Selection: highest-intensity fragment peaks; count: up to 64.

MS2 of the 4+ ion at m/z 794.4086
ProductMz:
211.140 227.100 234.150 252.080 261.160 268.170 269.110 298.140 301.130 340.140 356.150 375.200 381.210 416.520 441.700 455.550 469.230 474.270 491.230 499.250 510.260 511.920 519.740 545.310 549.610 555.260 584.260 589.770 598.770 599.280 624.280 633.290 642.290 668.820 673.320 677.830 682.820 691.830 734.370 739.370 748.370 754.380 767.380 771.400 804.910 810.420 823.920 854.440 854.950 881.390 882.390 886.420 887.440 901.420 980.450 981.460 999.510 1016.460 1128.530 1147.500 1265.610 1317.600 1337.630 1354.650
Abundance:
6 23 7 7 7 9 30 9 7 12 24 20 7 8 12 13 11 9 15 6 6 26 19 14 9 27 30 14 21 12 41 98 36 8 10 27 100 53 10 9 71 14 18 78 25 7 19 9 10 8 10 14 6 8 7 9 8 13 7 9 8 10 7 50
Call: HYASHTGGAVGASSVLLVLPEELDPEAVNNK
Probability: 99%
Theoretical neutral mass: 3173.5993 Da; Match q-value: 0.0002; Organism: Rattus norvegicus; Order not fixed by the main ion series: H1-Y2, A3-A9, P20-E22, P25-E26, N30-K31
Peaks accounted for: 261.160 [y2] | 375.200 [y3] | 474.270 [y4] | 545.310 [y5] | 771.400 [y7] | 886.420 [y8] | 999.510 [y9] | 1354.650 [y12] | 677.830 [y12 2+] | 734.370 [y13 2+] | 301.130 [b2] | 882.390 [b9] | 441.700 [b9 2+] | 981.460 [b10] | 491.230 [b10 2+] | 519.740 [b11 2+] | 555.260 [b12 2+] | 598.770 [b13 2+] | 642.290 [b14 2+] | 691.830 [b15 2+] | 748.370 [b16 2+] | 499.250 [b16 3+] | 804.910 [b17 2+] | 854.440 [b18 2+] | 754.380 [y7-NH3] | 1337.630 [y12-NH3] | 668.820 [y12-H2O 2+] | 589.770 [b13-H2O 2+] | 633.290 [b14-H2O 2+] | 682.820 [b15-H2O 2+] | 739.370 [b16-H2O 2+] | 298.140 [int PEA] | 469.230 [int LPEE] | 584.260 [int PEELD]

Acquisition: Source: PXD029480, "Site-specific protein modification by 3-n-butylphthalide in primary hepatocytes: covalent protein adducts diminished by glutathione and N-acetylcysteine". Sample from Rattus norvegicus. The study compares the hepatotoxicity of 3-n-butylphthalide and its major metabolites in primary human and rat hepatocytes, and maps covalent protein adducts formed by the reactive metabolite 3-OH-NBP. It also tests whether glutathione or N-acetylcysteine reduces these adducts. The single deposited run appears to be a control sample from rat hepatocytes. Proteolysis: trypsin. Spectra were acquired on Q Exactive HF-X.